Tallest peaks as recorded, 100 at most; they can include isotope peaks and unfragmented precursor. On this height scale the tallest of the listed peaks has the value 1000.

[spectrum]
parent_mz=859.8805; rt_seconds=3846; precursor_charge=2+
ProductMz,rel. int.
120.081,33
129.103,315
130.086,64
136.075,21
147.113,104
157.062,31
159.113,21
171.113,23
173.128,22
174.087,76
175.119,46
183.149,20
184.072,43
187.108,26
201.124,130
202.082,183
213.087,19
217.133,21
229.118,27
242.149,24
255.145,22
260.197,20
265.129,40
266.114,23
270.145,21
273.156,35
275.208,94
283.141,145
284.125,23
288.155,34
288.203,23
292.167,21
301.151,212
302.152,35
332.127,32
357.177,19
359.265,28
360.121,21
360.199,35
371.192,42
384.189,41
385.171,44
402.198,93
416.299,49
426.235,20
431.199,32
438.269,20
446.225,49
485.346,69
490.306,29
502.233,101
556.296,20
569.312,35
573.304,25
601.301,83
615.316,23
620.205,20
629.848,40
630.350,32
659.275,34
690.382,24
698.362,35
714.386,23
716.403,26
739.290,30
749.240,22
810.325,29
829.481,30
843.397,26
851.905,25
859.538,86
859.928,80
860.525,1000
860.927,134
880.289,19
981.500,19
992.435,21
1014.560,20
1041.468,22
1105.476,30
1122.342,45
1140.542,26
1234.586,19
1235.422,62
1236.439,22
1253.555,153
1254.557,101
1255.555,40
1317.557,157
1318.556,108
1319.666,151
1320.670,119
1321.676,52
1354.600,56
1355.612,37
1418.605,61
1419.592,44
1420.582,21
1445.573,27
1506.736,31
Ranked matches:
  NSVTPDMM(+15.99)EEMYKK (weak, 50%)
  NSVTPDM(+15.99)MEEMYKK (weak, 45%)
The doubt is over which residue is modified.
Measured neutral mass: 1717.746 Da
Marked peaks (best match): 129.103: y1-H2O | 130.086: y1-NH3 | 136.075: Y immonium | 147.113: y1 | 174.087: a2 | 184.072: b2-H2O | 202.082: b2 | 270.145: SVT-H2O internal | 273.156: a3 | 275.208: y2 | 283.141: b3-H2O | 284.125: b3-NH3 | 288.155: SVT internal | 301.151: b3 | 302.152: b3 13C | 384.189: b4-H2O | 385.171: b4-NH3 | 402.198: b4 | 438.269: y3 | 569.312: y4 | 620.205: PDMM(+15.99)E internal | 659.275: y10^2 | 698.362: y5 | 1041.468: y8-CH4SO | 1105.476: y8 | 1253.555: y10-CH4SO | 1254.557: y10-CH4SO 13C | 1255.555: y10-CH4SO 13C2 | 1317.557: y10 | 1318.556: y10 13C | 1354.600: y11-CH4SO | 1355.612: y11-CH4SO 13C | 1418.605: y11

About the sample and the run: The sample originates from Homo sapiens. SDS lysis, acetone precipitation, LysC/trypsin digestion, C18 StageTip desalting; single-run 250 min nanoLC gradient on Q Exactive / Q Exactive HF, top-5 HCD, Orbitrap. The sample: material: cell line; strain: OVCAR5. The proteins had been digested by trypsin. Tandem mass spectra were obtained by HCD.